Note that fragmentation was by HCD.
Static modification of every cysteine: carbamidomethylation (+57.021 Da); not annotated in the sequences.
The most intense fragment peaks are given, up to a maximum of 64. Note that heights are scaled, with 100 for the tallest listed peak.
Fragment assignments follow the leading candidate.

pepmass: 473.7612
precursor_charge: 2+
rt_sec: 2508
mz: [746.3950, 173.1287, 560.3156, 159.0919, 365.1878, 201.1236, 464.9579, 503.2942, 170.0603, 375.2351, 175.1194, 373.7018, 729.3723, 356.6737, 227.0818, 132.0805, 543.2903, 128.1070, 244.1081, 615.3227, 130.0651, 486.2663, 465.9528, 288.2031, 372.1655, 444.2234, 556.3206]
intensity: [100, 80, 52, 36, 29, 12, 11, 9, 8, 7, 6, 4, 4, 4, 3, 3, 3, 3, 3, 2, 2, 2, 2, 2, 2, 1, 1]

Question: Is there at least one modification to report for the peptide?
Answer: The answer is no.

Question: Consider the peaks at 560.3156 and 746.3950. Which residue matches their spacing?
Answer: For a gap of 186.0794, the match is tryptophan (W), with residue mass 186.0793.

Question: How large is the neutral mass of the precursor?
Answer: Result 945.508 Da; calc: (m/z − 1.00728) × 2.

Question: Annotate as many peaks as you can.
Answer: 175.12 = y1 +R | 288.20 = y2 +L | 375.24 = y3 +S | 503.29 = y4 +Q | 560.32 = y5 +G | 746.40 = y6 +W | 373.70 = y6²⁺ | 201.12 = b2 +SI | 444.22 = b4 +WG | 486.27 = y4-NH3 | 543.29 = y5-NH3 | 729.37 = y6-NH3 | 365.19 = y6-NH3²⁺ | 173.13 = a2 | 244.11 = int WG | 372.17 = int WGQ | 159.09 = immonium W

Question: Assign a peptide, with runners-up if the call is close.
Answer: SIWGQSLR
Confidence in the match: almost certain, 99%

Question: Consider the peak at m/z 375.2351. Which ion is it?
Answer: m/z 375.2351 is y3: the last 3 residues (SLR), charge 1+.

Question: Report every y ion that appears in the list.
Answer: y1, y2, y3, y4, y5 and y6.

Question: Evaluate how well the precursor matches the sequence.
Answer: The deviation from the calculated m/z of 473.7589 is +4.9 ppm.